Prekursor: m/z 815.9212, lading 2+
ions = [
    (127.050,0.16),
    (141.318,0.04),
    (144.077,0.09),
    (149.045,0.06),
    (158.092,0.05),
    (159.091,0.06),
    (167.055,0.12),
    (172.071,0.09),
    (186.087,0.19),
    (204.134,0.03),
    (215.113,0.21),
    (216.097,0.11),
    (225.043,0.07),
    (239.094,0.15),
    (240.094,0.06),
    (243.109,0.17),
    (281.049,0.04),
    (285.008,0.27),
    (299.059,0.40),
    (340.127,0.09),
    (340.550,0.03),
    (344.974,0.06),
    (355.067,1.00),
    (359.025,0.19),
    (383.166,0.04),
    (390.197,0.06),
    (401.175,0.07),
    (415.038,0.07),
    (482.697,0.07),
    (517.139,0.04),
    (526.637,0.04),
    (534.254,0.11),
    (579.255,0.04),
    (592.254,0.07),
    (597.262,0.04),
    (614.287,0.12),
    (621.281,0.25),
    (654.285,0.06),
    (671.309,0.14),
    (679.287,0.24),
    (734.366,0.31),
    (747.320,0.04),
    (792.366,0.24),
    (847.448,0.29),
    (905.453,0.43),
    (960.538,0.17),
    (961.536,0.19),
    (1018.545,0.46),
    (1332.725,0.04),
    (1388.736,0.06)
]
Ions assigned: y5 (534.254); y6 (621.281); y7 (734.366); y8 (847.448); y9 (960.538); y13 (1388.736); b1 (172.071); b2 (243.109); b6 (671.309); b3-NH3 (340.127); b6-NH3 (654.285); a1 (144.077); a2 (215.113); internal ANTN (401.175); y9+i (961.536)
First choice: [Carbamidomethyl]-NANTNVIILSSNGEK
Estimated probability: 80%
Observed mass: 1629.828 Da

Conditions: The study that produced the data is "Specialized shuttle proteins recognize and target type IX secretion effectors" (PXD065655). The sample under study is from Flavobacterium johnsoniae. Recorded for this sample: strain: CJ1827 (streptomycin-resistant derivative of ATCC 17061); material: cell lysate; medium: Casitone Yeast Extract (CYE); extract: anti-GFP co-immunoprecipitation after DSSO cross-linking. The protein sample was treated with trypsin for digestion. Acquisition instrument: Q Exactive Plus. Multiply charged fragments may be listed at their singly charged m/z, since the data were charge-deconvoluted.